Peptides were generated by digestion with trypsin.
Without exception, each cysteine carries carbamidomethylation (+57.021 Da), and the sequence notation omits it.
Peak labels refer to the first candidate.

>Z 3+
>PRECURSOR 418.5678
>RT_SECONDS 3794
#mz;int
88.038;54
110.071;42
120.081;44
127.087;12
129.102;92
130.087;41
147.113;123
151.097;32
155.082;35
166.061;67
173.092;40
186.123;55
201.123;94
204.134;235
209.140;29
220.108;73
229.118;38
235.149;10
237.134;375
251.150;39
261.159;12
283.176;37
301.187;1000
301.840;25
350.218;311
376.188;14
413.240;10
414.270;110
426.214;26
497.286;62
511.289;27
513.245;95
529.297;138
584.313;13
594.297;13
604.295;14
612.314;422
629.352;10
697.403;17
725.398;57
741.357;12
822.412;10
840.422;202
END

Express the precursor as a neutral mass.
The neutral mass is 1252.682 Da, from (m/z − 1.00728) × 3.

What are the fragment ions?
147.11 is y(1) +K, 204.13 is y(2) +G, 301.19 is y(3) +P, 151.10 is y(3)^2, 414.27 is y(4) +I, 529.30 is y(5) +D, 237.13 is b(2) +VH, 350.22 is b(3) +L, 497.29 is b(4) +F, 612.31 is b(5) +D, 725.40 is b(6) +I, 840.42 is b(7) +D, 129.10 is y(1)-H2O, 130.09 is y(1)-NH3, 186.12 is y(2)-H2O, 283.18 is y(3)-H2O, 511.29 is y(5)-H2O, 594.30 is b(5)-H2O, 822.41 is b(7)-H2O, 209.14 is a(2), 697.40 is a(6), 127.09 is int(PG-CO), 155.08 is int(PG), 201.12 is int(DI-CO), 229.12 is int(DI), 251.15 is int(HL), 261.16 is int(LF), 376.19 is int(LFD), 513.25 is int(HLFD), 88.04 is Imm-D, 110.07 is Imm-H, 120.08 is Imm-F

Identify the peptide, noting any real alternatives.
VHLFDIDIPGK (confidence 0.99)

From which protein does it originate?
CN hydrolase domain-containing protein (SMACR_06607, A0A8S8ZK34), residues 189 to 199.

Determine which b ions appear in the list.
b2, b3, b4, b5, b6 and b7.